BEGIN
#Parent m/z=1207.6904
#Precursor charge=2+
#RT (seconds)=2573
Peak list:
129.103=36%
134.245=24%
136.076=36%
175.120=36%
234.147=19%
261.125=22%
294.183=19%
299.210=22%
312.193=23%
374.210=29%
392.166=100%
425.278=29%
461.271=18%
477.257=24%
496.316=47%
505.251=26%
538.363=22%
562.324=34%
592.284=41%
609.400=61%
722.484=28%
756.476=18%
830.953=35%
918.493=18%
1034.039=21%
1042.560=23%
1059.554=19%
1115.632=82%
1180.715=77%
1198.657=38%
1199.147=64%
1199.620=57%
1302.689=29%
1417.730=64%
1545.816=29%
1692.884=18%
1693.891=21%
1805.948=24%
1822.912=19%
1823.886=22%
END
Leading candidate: AIPTLILFKN(+0.98)GEVVEQVTGAVSK
ID confidence: 0.98
PTMs: deamidation on N10 | Precursor error: +8.0 ppm | Explained intensity: 45% | Backbone bonds with an ion: 11 of 22 | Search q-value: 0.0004
Marked peaks:
mz,ion
234.147,y2
461.271,y5
562.324,y6
918.493,y9
1302.689,y13
1417.730,y14
1545.816,y15
1692.884,y16
1805.948,y17
1115.632,y21++
496.316,b5
609.400,b6
722.484,b7
129.103,y1-H2O
294.183,int. IPT-H2O
312.193,int. IPT
425.278,int. IPTL
538.363,int. PTLIL
1693.891,y16 isotope

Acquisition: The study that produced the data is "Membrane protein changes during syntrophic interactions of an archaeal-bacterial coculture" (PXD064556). Species listed for the study: Nitratidesulfovibrio vulgaris str. Hildenborough and Methanococcus maripaludis S2. Experimental condition: material: whole cells; medium: CCMA medium, anaerobic, 37 °C; time: stationary phase. The protein sample was treated with trypsin for digestion. Instrument: Orbitrap Exploris 480; fragmentation: HCD.